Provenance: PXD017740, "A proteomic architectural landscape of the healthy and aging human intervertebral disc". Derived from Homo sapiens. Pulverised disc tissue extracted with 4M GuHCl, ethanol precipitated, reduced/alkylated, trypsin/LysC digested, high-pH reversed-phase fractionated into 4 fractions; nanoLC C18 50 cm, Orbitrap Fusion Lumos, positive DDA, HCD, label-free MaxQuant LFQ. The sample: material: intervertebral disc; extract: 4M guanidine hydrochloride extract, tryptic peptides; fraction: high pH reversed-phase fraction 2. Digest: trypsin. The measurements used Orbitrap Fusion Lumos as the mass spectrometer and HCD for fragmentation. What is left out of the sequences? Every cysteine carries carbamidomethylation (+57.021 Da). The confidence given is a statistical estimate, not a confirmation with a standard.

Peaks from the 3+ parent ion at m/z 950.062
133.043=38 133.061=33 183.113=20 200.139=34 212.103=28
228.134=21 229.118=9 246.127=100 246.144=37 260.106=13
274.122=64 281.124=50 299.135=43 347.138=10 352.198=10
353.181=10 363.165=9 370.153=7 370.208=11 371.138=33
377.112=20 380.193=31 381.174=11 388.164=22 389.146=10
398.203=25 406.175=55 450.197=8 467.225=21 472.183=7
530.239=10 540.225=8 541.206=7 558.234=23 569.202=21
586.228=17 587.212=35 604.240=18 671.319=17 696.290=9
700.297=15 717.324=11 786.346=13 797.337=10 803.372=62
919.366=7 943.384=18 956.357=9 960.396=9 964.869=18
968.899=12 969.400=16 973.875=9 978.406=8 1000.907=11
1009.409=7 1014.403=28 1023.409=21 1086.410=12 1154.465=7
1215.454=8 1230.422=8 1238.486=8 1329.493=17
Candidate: QVCTDINECETGQHNCVPNSVCIN - 0.90
Monoisotopic mass: 2847.1680 Da
Share of listed intensity explained: 76%
Cleavages seen: 10 of 23
Taxon: Homo sapiens
Precursor neutral mass: 2847.164 Da
Fragment annotation:
133.061  y1+
246.144  y2+
406.175  y3+
803.372  y7+
1009.409  y17++
228.134  b2+
388.164  b3+
604.240  b5+
717.324  b6+
973.875  b16++
1023.409  b17++
229.118  y2-NH3+
389.146  y3-NH3+
786.346  y7-NH3+
1000.907  y17-NH3++
370.153  b3-H2O+
371.138  b3-NH3+
472.183  b4-NH3+
586.228  b5-H2O+
587.212  b5-NH3+
700.297  b6-NH3+
943.384  b8-NH3+
964.869  b16-H2O++
1014.403  b17-H2O++
200.139  a2+
212.103  int PN
246.127  int CI-CO
260.106  int VC
274.122  int CI
281.124  int PNS-H2O
299.135  int PNS
347.138  int SVC
377.112  int CTD
398.203  int VPNS
558.234  int PNSVC
671.319  int PNSVCI
133.043  immonium C(cam)